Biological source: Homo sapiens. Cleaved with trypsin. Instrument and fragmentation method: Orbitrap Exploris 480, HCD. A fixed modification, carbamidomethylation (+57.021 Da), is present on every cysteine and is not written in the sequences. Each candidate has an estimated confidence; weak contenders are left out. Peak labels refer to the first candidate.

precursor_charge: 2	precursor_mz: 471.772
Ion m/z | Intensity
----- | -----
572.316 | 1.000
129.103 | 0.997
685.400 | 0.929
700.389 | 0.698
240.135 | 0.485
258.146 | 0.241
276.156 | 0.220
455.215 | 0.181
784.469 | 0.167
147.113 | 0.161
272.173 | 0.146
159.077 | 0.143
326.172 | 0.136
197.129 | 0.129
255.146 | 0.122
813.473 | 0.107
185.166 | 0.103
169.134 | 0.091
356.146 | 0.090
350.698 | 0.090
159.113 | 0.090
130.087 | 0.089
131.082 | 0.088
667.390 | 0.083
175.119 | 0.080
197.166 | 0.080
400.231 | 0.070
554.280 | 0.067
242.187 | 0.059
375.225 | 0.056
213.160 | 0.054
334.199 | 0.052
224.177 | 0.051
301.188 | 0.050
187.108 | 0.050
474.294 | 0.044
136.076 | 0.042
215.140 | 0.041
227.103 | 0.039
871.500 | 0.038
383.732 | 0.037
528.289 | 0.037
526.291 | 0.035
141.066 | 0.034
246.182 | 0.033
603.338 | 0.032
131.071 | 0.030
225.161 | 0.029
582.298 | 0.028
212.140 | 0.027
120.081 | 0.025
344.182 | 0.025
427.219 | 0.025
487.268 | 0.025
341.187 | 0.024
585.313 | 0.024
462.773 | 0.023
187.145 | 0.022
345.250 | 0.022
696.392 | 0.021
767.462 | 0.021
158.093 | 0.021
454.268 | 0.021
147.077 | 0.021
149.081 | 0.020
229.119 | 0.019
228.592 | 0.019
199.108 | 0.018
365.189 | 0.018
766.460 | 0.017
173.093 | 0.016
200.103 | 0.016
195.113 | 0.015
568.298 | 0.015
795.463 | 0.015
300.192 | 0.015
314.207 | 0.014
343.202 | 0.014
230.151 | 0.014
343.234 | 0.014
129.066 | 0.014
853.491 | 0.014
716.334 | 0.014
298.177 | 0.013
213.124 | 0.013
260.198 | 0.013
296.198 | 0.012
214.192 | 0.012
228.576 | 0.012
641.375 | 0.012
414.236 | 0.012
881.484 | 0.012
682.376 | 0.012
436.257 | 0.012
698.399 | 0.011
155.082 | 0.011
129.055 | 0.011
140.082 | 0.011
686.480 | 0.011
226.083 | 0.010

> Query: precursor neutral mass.
The calculation (m/z − 1.00728) × 2 returns 941.529 Da.

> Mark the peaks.
175.119 -> y1 +R | 272.173 -> y2 +P | 400.231 -> y3 +Q | 572.316 -> y5 +TA | 685.400 -> y6 +L | 343.202 -> y6^2 | 784.469 -> y7 +V | 871.500 -> y8 +S | 436.257 -> y8^2 | 159.077 -> b2 +AS | 258.146 -> b3 +V | 158.093 -> y1-NH3 | 255.146 -> y2-NH3 | 667.390 -> y6-H2O | 334.199 -> y6-H2O^2 | 766.460 -> y7-H2O | 383.732 -> y7-H2O^2 | 853.491 -> y8-H2O | 141.066 -> b2-H2O | 240.135 -> b3-H2O | 454.268 -> b5-H2O | 131.082 -> a2 | 230.151 -> a3 | 155.082 -> int TA-H2O | 159.113 -> int SV-CO | 173.093 -> int TA | 185.166 -> int VL-CO | 187.108 -> int SV | 187.145 -> int LT-CO | 197.129 -> int LT-H2O | 200.103 -> int AQ | 213.160 -> int VL | 215.140 -> int LT | 296.198 -> int VLT-H2O | 300.192 -> int SVL | 314.207 -> int VLT | 414.236 -> int LTAQ

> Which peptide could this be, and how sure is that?
ASVLTAQPR
Match confidence: 99%
Other candidates: none found

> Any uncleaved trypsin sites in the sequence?
None present.

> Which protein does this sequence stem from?
Elongation factor 2 (EEF2, P13639), residues 731 to 739.

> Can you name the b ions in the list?
b2 and b3.